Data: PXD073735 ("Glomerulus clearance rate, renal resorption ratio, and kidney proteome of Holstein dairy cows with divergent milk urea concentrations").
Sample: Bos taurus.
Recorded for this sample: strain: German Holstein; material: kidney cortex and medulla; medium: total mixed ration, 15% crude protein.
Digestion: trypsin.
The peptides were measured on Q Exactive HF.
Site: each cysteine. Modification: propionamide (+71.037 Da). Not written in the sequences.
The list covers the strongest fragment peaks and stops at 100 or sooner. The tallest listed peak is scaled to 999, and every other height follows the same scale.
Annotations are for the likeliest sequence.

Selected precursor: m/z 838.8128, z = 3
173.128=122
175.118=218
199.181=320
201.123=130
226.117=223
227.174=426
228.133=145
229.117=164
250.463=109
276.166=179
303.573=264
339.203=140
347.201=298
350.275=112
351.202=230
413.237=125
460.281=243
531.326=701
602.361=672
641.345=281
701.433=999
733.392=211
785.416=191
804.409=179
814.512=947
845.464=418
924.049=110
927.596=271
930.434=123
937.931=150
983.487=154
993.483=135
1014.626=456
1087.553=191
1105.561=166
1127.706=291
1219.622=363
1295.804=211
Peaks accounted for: 175.118 [y1 +R]; 276.166 [y2 +T]; 347.201 [y3 +A]; 460.281 [y4 +L]; 531.326 [y5 +A]; 602.361 [y6 +A]; 701.433 [y7 +V]; 814.512 [y8 +L]; 927.596 [y9 +L]; 1014.626 [y10 +S]; 1127.706 [y11 +L]; 1295.804 [y13 +PA]; 227.174 [b2 +LL]; 641.345 [b6]; 804.409 [b7 +Y]; 1105.561 [b10 +TSL]; 1219.622 [b11 +N]; 1087.553 [b10-H2O]; 199.181 [a2]; 173.128 [int. SL-CO]; 201.123 [int. SL]; 228.133 [int. LN]
Putative peptide: LLVDAEYTSLNPALSLLVAALATR
Posterior probability: 0.99
PTMs: none; Chemical formula: C114H192N28O35; Calculated mass: 2513.4105 Da; Precursor error: +2.4 ppm; Explained intensity: 73%; Backbone bonds with an ion: 16 of 23; Order not shown by the fragments: V3-E6, T8-L10, P12-A13